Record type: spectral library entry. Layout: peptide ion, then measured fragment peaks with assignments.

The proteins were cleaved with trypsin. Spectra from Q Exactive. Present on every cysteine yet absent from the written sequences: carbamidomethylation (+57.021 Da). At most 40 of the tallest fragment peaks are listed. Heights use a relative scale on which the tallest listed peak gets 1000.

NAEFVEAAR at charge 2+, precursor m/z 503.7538
[
102.056	250 "immonium E"
113.072	191
115.051	74
116.071	84
120.081	460 "immonium F"
129.103	72
136.076	67
141.066	365
147.113	62
158.093	1000 "a2"
159.076	72
159.093	102
169.061	274 "b2-NH3"
173.093	100 "int. AE-CO"
175.120	470 "y1"
186.088	497 "b2"
201.087	129 "int. AE"
219.150	125 "int. FV-CO"
229.133	158 "y2-NH3"
246.156	67 "y2"
247.144	117 "int. FV"
249.124	110 "int. EF-CO"
256.093	208
277.120	94 "int. EF"
281.077	62
298.103	99 "b3-NH3"
300.166	104 "y3-NH3"
315.131	295 "b3"
317.194	373 "y3"
333.191	60
376.187	65 "int. EFV"
428.225	76 "y4-H2O"
429.214	109 "y4-NH3"
446.238	584 "y4"
545.305	669 "y5"
692.375	884 "y6"
709.331	119
803.410	154 "y7-H2O"
821.418	697 "y7"
902.442	336
]
Certainty: near certain, 99%

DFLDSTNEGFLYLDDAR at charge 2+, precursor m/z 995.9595
[
101.072	33
120.081	282 "immonium F"
129.103	60
136.076	156 "immonium Y"
138.359	42
173.092	44
174.387	34
175.119	202 "y1"
190.039	36
205.466	36
222.094	38
235.108	950 "a2"
246.157	1000 "y2"
263.104	522 "b2"
277.607	44
361.185	302 "y3"
476.211	66 "y4"
589.298	102 "y5"
752.356	253 "y6"
865.433	298 "y7"
1069.531	545 "y9"
1081.513	114
1082.499	104
1312.614	105 "y11"
1378.716	82
1414.659	79
1501.696	94
]
Certainty: near certain, 99%